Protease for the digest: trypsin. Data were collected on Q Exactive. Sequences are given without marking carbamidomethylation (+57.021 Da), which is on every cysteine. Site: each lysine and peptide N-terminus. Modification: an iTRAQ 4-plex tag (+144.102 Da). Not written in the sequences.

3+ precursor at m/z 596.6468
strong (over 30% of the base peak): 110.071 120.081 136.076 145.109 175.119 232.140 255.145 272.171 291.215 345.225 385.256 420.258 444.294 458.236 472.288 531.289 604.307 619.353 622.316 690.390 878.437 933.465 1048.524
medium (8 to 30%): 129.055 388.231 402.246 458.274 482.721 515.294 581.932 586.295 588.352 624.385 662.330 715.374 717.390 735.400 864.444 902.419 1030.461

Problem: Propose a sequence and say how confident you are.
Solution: STTSTIESFAAQEK
Probability: 0.99

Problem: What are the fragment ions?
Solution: immonium F (120.08); cleaved tag (145.11); b1 (232.14); y1 (291.22); y2-H2O (402.25); y2 (420.26); y3-NH3 (531.29); b5-H2O (604.31); y4 (619.35); b5 (622.32); y5 (690.39); b6-H2O (717.39); b6 (735.40); b7 (864.44); b8-H2O (933.47)